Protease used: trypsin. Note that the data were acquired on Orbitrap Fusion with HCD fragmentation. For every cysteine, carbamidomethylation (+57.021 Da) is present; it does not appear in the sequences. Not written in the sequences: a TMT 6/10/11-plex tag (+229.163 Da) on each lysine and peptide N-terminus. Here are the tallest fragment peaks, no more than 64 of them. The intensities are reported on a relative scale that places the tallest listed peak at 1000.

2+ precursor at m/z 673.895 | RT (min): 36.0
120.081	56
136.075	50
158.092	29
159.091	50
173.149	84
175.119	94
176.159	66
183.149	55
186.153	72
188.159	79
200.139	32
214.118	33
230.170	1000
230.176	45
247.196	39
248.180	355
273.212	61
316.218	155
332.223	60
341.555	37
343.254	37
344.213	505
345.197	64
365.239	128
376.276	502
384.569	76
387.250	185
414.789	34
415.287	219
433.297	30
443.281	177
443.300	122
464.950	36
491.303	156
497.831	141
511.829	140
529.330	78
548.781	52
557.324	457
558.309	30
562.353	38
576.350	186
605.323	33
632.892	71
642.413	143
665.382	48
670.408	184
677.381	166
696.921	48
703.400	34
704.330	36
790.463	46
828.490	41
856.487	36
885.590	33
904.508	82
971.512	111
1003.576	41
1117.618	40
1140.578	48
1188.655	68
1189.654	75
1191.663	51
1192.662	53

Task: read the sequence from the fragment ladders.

For the precursor at m/z 673.895 in charge state 2+, the neutral mass is 1345.775 Da.

y series, C-terminal end first, starting from the mass of water plus a proton (19.018):
y1 376.276: +357.258 = K(+229.16)
y2 491.303: +115.027 = D
y3 677.381: +186.078 = W
y4 790.463: +113.082 = L/I
y5 904.508: +114.045 = N
y6 1003.576: +99.068 = V
The gap from the last y ion to the whole peptide (MH+) is 343.21, which corresponds to N with the terminal +229.16

b ions read from the N-terminal end; the starting point is a proton (1.007):
b1 344.213: +343.206 = N with the terminal +229.16
b2 443.281: +99.068 = V
b3 557.324: +114.043 = N
b4 670.408: +113.084 = L/I
b5 856.487: +186.079 = W
b6 971.512: +115.025 = D
Beyond the last b ion, up to the whole peptide (MH+, less water): 357.26 = K(+229.16)

Calculated mass 1345.776 Da; matched peptide NVNLWDK. The steps do not tell L from I, so the letters chosen there are not shown by the ladders.

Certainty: confident
Annotated peaks: 230.170 cleaved tag, 344.213 b1, 376.276 y1, 557.324 b3, 415.287 a2, 670.408 b4, 443.281 b2, 677.381 y3, 491.303 y2, 316.218 a1, 642.413 a4, 971.512 b6, 904.508 y5, 529.330 a3, 159.091 imm W, 665.382 precursor-NH3++, 790.463 y4, 828.490 a5, 1003.576 y6, 856.487 b5, 214.118 int(VN)